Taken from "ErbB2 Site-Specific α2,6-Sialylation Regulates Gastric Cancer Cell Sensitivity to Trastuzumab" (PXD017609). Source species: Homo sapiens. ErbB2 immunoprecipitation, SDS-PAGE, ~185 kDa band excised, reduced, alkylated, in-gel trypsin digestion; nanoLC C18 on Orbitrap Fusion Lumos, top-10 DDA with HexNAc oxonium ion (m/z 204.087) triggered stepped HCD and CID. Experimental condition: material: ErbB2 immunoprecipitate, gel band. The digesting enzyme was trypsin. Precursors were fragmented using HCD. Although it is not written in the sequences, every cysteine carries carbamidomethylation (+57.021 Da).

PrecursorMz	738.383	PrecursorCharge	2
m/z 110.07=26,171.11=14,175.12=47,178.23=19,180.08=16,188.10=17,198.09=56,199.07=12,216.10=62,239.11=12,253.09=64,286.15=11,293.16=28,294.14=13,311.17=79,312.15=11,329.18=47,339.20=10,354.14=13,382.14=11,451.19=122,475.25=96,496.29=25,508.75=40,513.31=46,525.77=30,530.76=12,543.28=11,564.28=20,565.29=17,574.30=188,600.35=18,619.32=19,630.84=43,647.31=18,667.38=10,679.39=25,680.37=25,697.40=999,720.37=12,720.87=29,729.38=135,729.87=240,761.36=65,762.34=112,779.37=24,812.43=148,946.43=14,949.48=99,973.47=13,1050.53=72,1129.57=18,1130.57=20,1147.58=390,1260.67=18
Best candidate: QSLPTHDPSPLQR
Chance of being right: 0.99
Other possibilities: none close
Modifications: none
Calculated monoisotopic mass: 1474.7528 Da
Explained intensity: 93%
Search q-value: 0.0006
Species: Homo sapiens
Neutral mass: 1474.751 Da
Cleavage: one end was not made by the enzyme
Fragment annotation: 110.07: imm(H), 175.12: y1, 188.10: a2, 198.09: b2-H2O, 199.07: b2-NH3, 216.10: b2, 239.11: int TH, 253.09: int HD, 286.15: y2-NH3, 311.17: b3-H2O, 312.15: b3-NH3, 329.18: b3, 339.20: int PLQ, 354.14: int THD, 451.19: int PTHD, 475.25: y8^2, 496.29: y4-NH3, 513.31: y4, 525.77: y9^2, 530.76: b10^2, 565.29: y10-H2O^2, 574.30: y10^2, 600.35: y5, 630.84: y11^2, 647.31: b6-NH3, 679.39: y6-H2O, 680.37: y6-NH3, 697.40: y6, 729.38: p-H2O^2, 729.87: p-NH3^2, 761.36: b7-H2O, 762.34: b7-NH3, 779.37: b7, 812.43: y7, 946.43: b9-NH3, 949.48: y8, 1050.53: y9, 1129.57: y10-H2O, 1130.57: y10-NH3, 1147.58: y10, 1260.67: y11